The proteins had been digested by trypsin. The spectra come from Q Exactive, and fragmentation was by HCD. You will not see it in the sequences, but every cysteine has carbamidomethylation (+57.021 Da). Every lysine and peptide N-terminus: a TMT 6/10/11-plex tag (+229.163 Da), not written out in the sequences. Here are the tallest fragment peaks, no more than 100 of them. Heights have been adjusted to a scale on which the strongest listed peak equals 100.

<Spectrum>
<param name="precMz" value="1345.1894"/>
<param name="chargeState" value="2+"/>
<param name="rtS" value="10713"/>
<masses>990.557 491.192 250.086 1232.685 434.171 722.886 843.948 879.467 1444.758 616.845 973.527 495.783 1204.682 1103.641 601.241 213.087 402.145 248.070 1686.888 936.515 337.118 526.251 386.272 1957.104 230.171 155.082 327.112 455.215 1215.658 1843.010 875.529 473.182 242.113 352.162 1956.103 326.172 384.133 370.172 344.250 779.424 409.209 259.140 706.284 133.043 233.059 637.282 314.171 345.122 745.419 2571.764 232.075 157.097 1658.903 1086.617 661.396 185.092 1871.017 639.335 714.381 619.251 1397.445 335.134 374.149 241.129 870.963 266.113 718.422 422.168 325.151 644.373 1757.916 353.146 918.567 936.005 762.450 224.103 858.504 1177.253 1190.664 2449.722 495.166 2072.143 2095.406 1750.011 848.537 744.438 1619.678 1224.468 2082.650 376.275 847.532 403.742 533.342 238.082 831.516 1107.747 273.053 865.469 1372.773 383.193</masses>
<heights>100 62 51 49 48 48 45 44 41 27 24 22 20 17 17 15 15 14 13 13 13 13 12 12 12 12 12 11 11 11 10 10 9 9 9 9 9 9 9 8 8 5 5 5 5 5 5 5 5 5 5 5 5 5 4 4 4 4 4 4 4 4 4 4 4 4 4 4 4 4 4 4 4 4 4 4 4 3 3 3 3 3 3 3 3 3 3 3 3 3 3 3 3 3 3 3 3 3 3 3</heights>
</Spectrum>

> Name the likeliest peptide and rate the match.
RFQTIDIEPDIEALLSQGPSCA
Match probability: 0.99
Could also be: n/a

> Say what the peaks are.
250.086 [y2 +CA] | 337.118 [y3 +S] | 434.171 [y4 +P] | 491.192 [y5 +G] | 619.251 [y6 +Q] | 706.284 [y7 +S] | 386.272 [b1 +R] | 533.342 [b2 +F] | 661.396 [b3 +Q] | 762.450 [b4 +T] | 875.529 [b5 +I] | 990.557 [b6 +D] | 1103.641 [b7 +I] | 1232.685 [b8 +E] | 1444.758 [b10 +PD] | 779.424 [b11++ +I] | 1686.888 [b12 +E] | 843.948 [b12++] | 1757.916 [b13 +A] | 879.467 [b13++] | 1871.017 [b14 +L] | 936.005 [b14++] | 232.075 [y2-H2O] | 473.182 [y5-H2O] | 601.241 [y6-H2O] | 644.373 [b3-NH3] | 744.438 [b4-H2O] | 745.419 [b4-NH3] | 858.504 [b5-NH3] | 973.527 [b6-NH3] | 1086.617 [b7-NH3] | 1215.658 [b8-NH3] | 847.532 [a5] | 1204.682 [a8] | 1658.903 [a12] | 1843.010 [a14] | 155.082 [int GP] | 157.097 [int PS-CO] | 185.092 [int PS] | 213.087 [int PD] | 224.103 [int GPS-H2O] | 242.113 [int GPS] | 248.070 [int SC] | 314.171 [int IEA] | 326.172 [int PDI] | 327.112 [int PSC-H2O] | 345.122 [int PSC] | 370.172 [int SQGP] | 402.145 [int GPSC] | 455.215 [int DIEP] | 526.251 [int PDIEA] | 639.335 [int PDIEAL] | 133.043 [imm C(cam)] | 230.171 [whole tag] | 848.537 [a5 13C]

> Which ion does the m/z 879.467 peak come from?
Ion b13++ is the peak at m/z 879.467: the first 13 residues (RFQTIDIEPDIEA), charge 2+.